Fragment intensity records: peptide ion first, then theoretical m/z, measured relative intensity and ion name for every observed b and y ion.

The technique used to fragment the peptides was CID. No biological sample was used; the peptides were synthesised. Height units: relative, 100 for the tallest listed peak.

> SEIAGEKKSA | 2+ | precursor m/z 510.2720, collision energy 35
177.087	11	y2
217.082	58	b2
305.182	11	y3
330.166	37	b3
345.693	11	y7^2
358.185	5	b7^2
401.203	16	b4
402.235	100	y8^2
422.232	16	b8^2
433.277	34	y4
458.225	8	b5
465.748	47	b9^2
466.756	16	y9^2
562.320	5	y5
587.267	8	b6
619.341	50	y6
690.378	76	y7
715.362	5	b7
803.462	26	y8
843.457	42	b8

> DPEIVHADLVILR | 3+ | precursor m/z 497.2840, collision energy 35
175.119	2	y1
201.147	4	y3^2
213.087	14	b2
250.681	5	y4^2
288.203	12	y2
307.223	3	y5^2
342.130	22	b3
346.174	8	b6^2
381.693	6	b7^2
400.255	1	y7^2
401.287	50	y3
439.206	20	b8^2
455.214	17	b4
468.785	50	y8^2
500.355	2	y4
518.319	49	y9^2
545.282	20	b10^2
554.282	5	b5
574.861	35	y10^2
601.824	3	b11^2
613.440	14	y5
639.382	100	y11^2
658.366	2	b12^2
687.909	9	y12^2
691.341	3	b6
728.466	8	y6
762.378	1	b7
799.504	10	y7
877.405	7	b8
990.489	10	b9
1089.557	2	b10

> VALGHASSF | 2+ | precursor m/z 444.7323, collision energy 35
166.086	17	y1
171.113	30	b2
253.118	17	y2
284.197	5	b3
340.150	4	y3
341.218	2	b4
359.680	26	y7^2
362.193	2	b8^2
395.198	6	y8^2
411.187	2	y4
478.277	5	b5
548.246	1	y5
549.314	5	b6
605.268	23	y6
636.346	18	b7
718.352	100	y7
723.378	29	b8
789.389	15	y8